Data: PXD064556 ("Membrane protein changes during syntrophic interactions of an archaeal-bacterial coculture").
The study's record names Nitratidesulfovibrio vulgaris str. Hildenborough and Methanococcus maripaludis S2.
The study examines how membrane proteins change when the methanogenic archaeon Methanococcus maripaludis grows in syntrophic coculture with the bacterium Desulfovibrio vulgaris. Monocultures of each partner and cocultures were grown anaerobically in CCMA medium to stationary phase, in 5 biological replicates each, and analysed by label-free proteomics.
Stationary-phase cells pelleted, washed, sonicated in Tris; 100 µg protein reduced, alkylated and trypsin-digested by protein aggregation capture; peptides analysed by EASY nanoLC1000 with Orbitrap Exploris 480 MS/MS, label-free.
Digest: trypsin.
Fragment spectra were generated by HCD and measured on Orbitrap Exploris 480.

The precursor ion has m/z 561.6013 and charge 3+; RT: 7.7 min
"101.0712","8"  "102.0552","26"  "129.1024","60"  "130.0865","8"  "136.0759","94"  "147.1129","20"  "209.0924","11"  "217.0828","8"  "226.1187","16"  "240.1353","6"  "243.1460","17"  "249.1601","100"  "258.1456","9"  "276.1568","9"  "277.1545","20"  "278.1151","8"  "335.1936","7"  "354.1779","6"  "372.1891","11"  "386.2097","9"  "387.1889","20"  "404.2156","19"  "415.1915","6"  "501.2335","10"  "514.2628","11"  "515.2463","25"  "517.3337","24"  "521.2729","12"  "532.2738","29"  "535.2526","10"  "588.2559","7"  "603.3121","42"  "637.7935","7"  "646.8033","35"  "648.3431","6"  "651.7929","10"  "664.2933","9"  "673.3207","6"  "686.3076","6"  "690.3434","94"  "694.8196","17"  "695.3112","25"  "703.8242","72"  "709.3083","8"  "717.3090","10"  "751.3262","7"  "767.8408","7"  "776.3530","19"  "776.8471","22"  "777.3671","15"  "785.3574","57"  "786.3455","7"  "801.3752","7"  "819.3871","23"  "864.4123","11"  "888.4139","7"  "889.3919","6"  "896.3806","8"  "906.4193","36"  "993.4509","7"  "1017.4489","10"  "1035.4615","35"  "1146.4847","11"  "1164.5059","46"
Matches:
1) LYNKEESESAQQEK	99%
Molecular formula: C70H111N19O29
Calculated mass: 1681.7795 Da
Precursor error: +1.5 ppm
Cleavages seen: 13 of 13
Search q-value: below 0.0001
From protein: Valine--tRNA ligase (valS, Q6LZP0)
Protein positions: 662-675
Stretches of unproven order: none
Annotated peaks: 101.0712 is Q immonium, 102.0552 is E immonium, 129.1024 is y1-H2O+, 130.0865 is y1-NH3+, 136.0759 is Y immonium, 147.1129 is y1+, 217.0828 is internal ES, 243.1460 is internal NK, 249.1601 is a2+, 258.1456 is y2-H2O+, 276.1568 is y2+, 277.1545 is b2+, 278.1151 is internal YN, 354.1779 is internal NKE-H2O, 372.1891 is internal NKE, 387.1889 is y3-NH3+, 404.2156 is y3+, 415.1915 is internal SAQQ, 501.2335 is internal NKEE, 514.2628 is y4-H2O+, 515.2463 is y4-NH3+, 532.2738 is y4+, 535.2526 is internal YNKE, 603.3121 is y5+, 637.7935 is y11-H2O++, 646.8033 is y11++, 648.3431 is b5+, 673.3207 is y6-NH3+, 690.3434 is y6+, 694.8196 is y12-H2O++, 703.8242 is y12++, 776.3530 is y13-H2O++, 776.8471 is y13-NH3++, 785.3574 is y13++, 801.3752 is y7-H2O+, 819.3871 is y7+, 864.4123 is b7+, 888.4139 is y8-H2O+, 889.3919 is y8-NH3+, 906.4193 is y8+, 993.4509 is b8+, 1017.4489 is y9-H2O+, 1035.4615 is y9+, 1146.4847 is y10-H2O+, 1164.5059 is y10+